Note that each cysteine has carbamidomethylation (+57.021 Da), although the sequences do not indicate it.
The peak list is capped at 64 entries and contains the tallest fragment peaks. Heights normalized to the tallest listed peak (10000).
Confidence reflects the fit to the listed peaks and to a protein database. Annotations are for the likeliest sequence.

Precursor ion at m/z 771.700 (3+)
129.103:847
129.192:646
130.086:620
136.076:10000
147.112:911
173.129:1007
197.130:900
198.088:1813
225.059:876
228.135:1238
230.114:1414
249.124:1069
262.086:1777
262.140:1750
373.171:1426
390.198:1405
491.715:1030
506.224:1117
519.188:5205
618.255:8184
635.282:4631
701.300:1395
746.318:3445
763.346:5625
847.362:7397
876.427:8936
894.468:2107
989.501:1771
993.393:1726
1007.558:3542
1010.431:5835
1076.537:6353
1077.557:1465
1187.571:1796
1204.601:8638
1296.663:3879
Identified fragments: 147.112 (y1 +K), 262.140 (y2 +D), 390.198 (y3 +Q), 635.282 (y5 +NM), 763.346 (y6 +Q), 876.427 (y7 +L), 989.501 (y8 +L), 1076.537 (y9 +S), 1204.601 (y10 +Q), 262.086 (b2 +NM[+15.9949]), 519.188 (b4 +QE), 618.255 (b5 +V), 847.362 (b7 +TQ), 1010.431 (b8 +Y), 129.103 (y1-H2O), 130.086 (y1-NH3), 373.171 (y3-NH3), 746.318 (y6-NH3), 1187.571 (y10-NH3), 198.088 (b2-CH4SO), 701.300 (b6-H2O), 993.393 (b8-NH3), 228.135 (int. VQ), 230.114 (int. TQ), 136.076 (imm Y)
Best hit: NM[+15.9949]QEVTQYVQSLLQNMQDK (99%)
Modified residues: oxidation on M2 | Cleavages seen: 14 of 18 | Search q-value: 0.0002 | Residues the ladder does not order: N1-M2, Q3-E4, T6-Q7, N15-M16

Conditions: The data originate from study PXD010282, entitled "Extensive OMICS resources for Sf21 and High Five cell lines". Organisms in this study: Spodoptera frugiperda and Trichoplusia ni. Sample details: strain: High Five; material: cells; extract: tryptic peptides, high pH reversed-phase prefractionated; method: MaxQuant Andromeda peak list, HCD FTMS. Proteins were subjected to digestion with trypsin. Multiply charged fragments may be listed at their singly charged m/z, since the data were charge-deconvoluted.